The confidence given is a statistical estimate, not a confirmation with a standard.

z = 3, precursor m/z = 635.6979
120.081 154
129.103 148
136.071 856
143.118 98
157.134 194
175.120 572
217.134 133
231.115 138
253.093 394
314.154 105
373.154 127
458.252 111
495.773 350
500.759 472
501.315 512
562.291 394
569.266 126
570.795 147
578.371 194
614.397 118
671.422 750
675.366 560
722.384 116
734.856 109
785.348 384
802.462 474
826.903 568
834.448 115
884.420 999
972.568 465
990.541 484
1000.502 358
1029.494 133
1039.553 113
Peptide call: KPAAHEVTVGIMGLGVLGR, 90%
Modified residues: none; Chemical formula: C84H145N25O23S; Monoisotopic mass: 1904.0666 Da; Intensity explained: 36%; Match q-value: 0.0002; Source protein: D-isomer specific 2-hydroxyacid dehydrogenase family protein (BruAb1_0005, Q57G06); Protein positions: 132-150; Protein's organism: Brucella abortus; Neutral mass: 1904.072 Da; Order not shown by the fragments: K1-T8, G15-G18
Fragment matches: y1 175.120; b9-H2O^2 458.252; b10^2 495.773; y5 501.315; y6 614.397; y7 671.422; y8 802.462; b8 834.448; y10 972.568; b10 990.541

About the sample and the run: The sample analysed here came from Brucella abortus. The digestion used trypsin. Data acquired on Q Exactive.